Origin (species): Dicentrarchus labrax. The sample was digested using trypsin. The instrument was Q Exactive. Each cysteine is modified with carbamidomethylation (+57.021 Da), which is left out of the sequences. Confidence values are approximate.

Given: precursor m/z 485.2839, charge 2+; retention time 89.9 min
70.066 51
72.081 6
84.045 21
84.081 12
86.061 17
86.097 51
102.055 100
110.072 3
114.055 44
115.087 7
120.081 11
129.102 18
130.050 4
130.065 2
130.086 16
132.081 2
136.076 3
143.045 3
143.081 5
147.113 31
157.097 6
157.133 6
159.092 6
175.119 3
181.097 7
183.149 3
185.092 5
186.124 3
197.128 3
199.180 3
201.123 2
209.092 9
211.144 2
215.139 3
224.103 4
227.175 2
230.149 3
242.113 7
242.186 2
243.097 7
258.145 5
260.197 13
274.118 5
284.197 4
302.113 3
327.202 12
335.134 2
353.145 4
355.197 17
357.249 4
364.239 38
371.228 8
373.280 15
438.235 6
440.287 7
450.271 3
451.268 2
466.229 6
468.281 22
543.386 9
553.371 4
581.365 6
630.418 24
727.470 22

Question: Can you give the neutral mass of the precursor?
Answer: Computed: 968.553 Da. Method: (m/z − 1.00728) × 2.

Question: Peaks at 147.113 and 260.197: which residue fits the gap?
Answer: The interval measures 113.084 and matches leucine or isoleucine (L/I), residue mass 113.084.

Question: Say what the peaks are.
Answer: P immonium (70.066); E-H2O immonium (84.045); K-NH3 immonium (84.081); a1 (86.061); L/I immonium (86.097); E immonium (102.055); b1 (114.055); y1-H2O (129.102); y1-NH3 (130.086); y1 (147.113); int. PS-CO (157.097); int. PS (185.092); int. IL-CO (199.180); int. PSG-H2O (224.103); int. IL (227.175); int. PSG (242.113); y2-H2O (242.186); b2 (243.097); int. SGI (258.145); y2 (260.197); int. GIL (284.197); int. PSGI (355.197); y7++ (364.239); int. SGIL (371.228); y3 (373.280); int. PSGIL (468.281); y5 (543.386); int. PSGILI (581.365); y6 (630.418); y7 (727.470)

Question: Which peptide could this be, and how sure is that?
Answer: [Acetyl]-AEPSGILIK (99%)

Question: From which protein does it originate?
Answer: Dihydropyrimidinase (A0A8C4F8V0), residues 2 to 10 (shared; other genes: 1).

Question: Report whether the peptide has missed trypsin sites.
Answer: No site was missed.

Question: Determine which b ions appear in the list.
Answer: b1 and b2.

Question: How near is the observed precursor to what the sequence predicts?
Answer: The calculated m/z equals 485.2844; accordingly, the error equals -1.0 ppm.